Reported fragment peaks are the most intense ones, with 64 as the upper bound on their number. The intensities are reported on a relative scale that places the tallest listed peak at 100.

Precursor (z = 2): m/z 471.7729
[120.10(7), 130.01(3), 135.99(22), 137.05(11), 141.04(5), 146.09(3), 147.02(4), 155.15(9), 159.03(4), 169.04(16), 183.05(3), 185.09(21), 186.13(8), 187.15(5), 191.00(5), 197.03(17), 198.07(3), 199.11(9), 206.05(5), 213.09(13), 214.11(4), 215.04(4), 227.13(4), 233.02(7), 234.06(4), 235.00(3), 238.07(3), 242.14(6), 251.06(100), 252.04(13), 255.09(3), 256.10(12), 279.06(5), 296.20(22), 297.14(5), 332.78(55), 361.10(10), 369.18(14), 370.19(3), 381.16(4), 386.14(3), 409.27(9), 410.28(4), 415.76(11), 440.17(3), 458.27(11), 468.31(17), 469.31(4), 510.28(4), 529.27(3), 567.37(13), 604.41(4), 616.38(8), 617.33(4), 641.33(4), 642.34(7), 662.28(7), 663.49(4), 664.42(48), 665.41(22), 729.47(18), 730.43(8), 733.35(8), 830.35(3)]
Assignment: DYPVVITK[+8.0142]
Assignment confidence: almost certain, 99%
PTMs: a heavy SILAC label on K8 | Cleavages seen: 6 of 7 | Taxon: Saccharomyces cerevisiae | Observed mass: 941.531 Da
Assigned peaks:
[120.10(7) "unassigned", 130.01(3) "unassigned", 135.99(22) "Imm-Y", 137.05(11) "unassigned", 141.04(5) "unassigned", 146.09(3) "unassigned", 147.02(4) "unassigned", 155.15(9) "y1", 159.03(4) "unassigned", 169.04(16) "unassigned", 183.05(3) "unassigned", 185.09(21) "unassigned", 186.13(8) "unassigned", 187.15(5) "unassigned", 191.00(5) "unassigned", 197.03(17) "unassigned", 198.07(3) "unassigned", 199.11(9) "unassigned", 206.05(5) "unassigned", 213.09(13) "unassigned", 214.11(4) "unassigned", 215.04(4) "unassigned", 227.13(4) "unassigned", 233.02(7) "unassigned", 234.06(4) "unassigned", 235.00(3) "unassigned", 238.07(3) "unassigned", 242.14(6) "unassigned", 251.06(100) "a2", 252.04(13) "unassigned", 255.09(3) "unassigned", 256.10(12) "y2", 279.06(5) "b2", 296.20(22) "unassigned", 297.14(5) "unassigned", 332.78(55) "y6²⁺", 361.10(10) "unassigned", 369.18(14) "y3", 370.19(3) "y3 13C", 381.16(4) "unassigned", 386.14(3) "unassigned", 409.27(9) "unassigned", 410.28(4) "unassigned", 415.76(11) "unassigned", 440.17(3) "unassigned", 458.27(11) "unassigned", 468.31(17) "y4", 469.31(4) "y4 13C", 510.28(4) "unassigned", 529.27(3) "unassigned", 567.37(13) "y5", 604.41(4) "unassigned", 616.38(8) "unassigned", 617.33(4) "unassigned", 641.33(4) "unassigned", 642.34(7) "unassigned", 662.28(7) "unassigned", 663.49(4) "unassigned", 664.42(48) "y6", 665.41(22) "y6 13C", 729.47(18) "unassigned", 730.43(8) "unassigned", 733.35(8) "unassigned", 830.35(3) "unassigned"]

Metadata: Taxonomy: Saccharomyces cerevisiae. Sample details: material: chromatin fraction. Digest: trypsin. For these measurements the instrument was Orbitrap Fusion and fragmentation was done by HCD. Expect fragment mass errors of up to 0.5 m/z.